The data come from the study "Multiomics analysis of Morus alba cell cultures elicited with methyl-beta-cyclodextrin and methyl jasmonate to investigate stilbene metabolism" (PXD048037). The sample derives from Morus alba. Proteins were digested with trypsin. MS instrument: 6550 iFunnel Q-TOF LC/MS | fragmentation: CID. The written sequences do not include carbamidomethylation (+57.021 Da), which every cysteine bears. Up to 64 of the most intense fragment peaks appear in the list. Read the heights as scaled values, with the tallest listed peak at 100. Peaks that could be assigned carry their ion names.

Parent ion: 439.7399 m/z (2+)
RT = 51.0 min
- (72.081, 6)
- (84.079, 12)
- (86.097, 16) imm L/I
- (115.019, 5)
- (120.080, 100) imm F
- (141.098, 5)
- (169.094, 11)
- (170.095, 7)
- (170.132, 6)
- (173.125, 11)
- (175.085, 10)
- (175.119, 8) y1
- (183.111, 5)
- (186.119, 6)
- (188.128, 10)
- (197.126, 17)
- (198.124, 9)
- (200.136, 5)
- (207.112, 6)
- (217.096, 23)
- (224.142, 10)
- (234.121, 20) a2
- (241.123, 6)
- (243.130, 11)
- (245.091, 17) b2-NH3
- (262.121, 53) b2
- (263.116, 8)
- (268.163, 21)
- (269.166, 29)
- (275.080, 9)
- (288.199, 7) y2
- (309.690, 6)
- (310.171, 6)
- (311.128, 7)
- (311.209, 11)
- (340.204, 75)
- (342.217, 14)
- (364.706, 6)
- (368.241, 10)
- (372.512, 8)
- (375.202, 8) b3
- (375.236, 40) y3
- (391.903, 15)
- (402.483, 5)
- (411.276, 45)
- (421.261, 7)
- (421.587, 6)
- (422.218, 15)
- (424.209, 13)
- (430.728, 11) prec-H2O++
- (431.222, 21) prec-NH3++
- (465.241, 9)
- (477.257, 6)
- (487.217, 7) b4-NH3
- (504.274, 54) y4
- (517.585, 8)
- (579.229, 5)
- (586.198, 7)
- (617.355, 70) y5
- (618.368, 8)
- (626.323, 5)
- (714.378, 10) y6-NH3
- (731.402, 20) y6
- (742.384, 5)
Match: FNLESLR - 99%
PTMs: none
Elemental formula: C39H63N11O12
Precursor mass error: -0.6 ppm
Intensity explained: 45%
Order not shown by the fragments: none